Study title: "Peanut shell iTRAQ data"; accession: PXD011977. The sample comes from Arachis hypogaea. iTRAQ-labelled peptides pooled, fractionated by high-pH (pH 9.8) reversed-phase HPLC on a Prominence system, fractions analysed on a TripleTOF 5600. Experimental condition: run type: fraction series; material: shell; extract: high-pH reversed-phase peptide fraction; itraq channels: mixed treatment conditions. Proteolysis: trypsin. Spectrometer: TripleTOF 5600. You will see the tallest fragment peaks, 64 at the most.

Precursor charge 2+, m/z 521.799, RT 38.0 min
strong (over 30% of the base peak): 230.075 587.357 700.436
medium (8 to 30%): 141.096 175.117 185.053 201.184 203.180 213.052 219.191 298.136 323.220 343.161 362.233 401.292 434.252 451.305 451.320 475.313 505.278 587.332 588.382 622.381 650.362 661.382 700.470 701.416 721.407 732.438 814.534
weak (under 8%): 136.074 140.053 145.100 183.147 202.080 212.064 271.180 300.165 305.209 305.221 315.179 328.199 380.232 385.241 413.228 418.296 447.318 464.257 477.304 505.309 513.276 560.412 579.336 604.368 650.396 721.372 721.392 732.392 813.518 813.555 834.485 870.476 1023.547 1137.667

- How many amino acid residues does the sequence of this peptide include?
  Length: 9 residues.

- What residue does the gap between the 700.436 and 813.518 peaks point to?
  The peaks are 113.082 apart, matching leucine or isoleucine (L/I) with residue mass 113.084.

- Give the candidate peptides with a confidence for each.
  1. DNLIGEIIR (0.99)

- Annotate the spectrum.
  587.357 y5, 230.075 b2, 700.436 y6, 175.117 y1, 343.161 b3, 401.292 y3, 213.052 b2-NH3, 212.064 b2-H2O, 271.180 y2-NH3, 813.518 y7, 202.080 a2, 513.276 b5

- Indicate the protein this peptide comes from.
  V-type proton ATPase catalytic subunit A (Ahy_A04g021649, A0A445DLJ6), residues 135 to 143.

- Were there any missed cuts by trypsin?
  No missed cleavages.